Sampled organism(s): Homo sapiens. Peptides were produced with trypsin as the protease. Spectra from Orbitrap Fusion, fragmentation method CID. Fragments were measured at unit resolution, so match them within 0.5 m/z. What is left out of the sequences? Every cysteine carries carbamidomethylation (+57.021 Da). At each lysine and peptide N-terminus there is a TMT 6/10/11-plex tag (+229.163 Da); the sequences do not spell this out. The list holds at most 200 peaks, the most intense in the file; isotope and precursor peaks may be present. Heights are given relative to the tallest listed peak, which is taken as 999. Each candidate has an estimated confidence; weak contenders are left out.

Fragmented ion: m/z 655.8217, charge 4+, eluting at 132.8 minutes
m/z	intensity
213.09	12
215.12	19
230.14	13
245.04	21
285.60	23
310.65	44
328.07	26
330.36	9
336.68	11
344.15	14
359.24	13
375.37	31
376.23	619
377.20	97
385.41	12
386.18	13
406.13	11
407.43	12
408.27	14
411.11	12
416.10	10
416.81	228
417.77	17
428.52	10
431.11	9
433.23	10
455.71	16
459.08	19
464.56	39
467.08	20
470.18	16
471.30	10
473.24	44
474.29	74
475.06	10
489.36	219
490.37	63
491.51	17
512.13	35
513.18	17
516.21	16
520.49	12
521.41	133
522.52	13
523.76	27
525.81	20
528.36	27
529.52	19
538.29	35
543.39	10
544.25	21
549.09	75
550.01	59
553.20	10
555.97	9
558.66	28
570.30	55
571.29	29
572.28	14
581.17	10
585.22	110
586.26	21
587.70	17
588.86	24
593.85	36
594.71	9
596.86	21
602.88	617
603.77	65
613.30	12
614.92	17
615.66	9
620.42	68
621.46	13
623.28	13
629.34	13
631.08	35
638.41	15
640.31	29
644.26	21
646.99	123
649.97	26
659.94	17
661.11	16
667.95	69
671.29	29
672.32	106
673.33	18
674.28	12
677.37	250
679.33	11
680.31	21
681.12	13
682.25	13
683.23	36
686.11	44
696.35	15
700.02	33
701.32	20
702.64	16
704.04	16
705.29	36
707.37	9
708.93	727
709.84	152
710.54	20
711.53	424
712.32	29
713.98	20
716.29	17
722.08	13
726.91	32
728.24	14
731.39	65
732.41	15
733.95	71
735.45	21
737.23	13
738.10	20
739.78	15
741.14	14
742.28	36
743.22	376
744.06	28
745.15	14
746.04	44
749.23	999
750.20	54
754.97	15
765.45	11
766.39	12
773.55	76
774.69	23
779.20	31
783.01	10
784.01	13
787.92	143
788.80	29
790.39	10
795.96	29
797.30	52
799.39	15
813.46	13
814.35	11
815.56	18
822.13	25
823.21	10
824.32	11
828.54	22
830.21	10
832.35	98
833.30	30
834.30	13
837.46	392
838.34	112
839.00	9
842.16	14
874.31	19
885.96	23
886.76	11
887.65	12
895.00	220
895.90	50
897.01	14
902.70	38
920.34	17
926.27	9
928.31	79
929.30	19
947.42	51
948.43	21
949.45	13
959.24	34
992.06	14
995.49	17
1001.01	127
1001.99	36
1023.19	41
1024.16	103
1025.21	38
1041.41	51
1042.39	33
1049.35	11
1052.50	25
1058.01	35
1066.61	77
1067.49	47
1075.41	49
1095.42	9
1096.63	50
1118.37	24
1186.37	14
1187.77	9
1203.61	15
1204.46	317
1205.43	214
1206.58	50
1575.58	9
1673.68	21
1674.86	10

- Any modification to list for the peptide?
  The answer is no.

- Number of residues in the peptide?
  A total of 17 residues.

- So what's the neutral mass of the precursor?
  From (m/z − 1.00728) × 4 we get 2619.258 Da.

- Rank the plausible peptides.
  QWQCDQEPCLVDPDMIK (confidence 0.99)

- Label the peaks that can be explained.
  376.23 y1, 489.36 y2, 620.42 y3, 735.45 y4, 523.76 y7(2+), 708.93 y10(2+), 773.55 y11(2+), 544.25 b2, 672.32 b3, 1075.41 b6, 1204.46 b7, 602.88 b7(2+), 731.39 b9(2+), 787.92 b10(2+), 1673.68 b11, 1001.01 b14(2+), 416.81 y5(2+) or b4(2+), 832.35 b4 or y5, 837.46 b11(2+) or y12(2+), 895.00 b12(2+) or y13(2+), 377.20 y1 iso1, 490.37 y2 iso1, 621.46 y3 iso1, 673.33 b3 iso1, 1205.43 b7 iso1, 1674.86 b11 iso1

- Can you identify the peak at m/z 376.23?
  Assignment for m/z 376.23: y1, i.e. the last residue (K), charge 1+.

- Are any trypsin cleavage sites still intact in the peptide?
  No site was missed.

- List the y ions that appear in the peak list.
  y1, y2, y3, y4, y7, y10 and y11.

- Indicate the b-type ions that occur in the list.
  b2, b3, b6, b7, b9, b10, b11 and b14.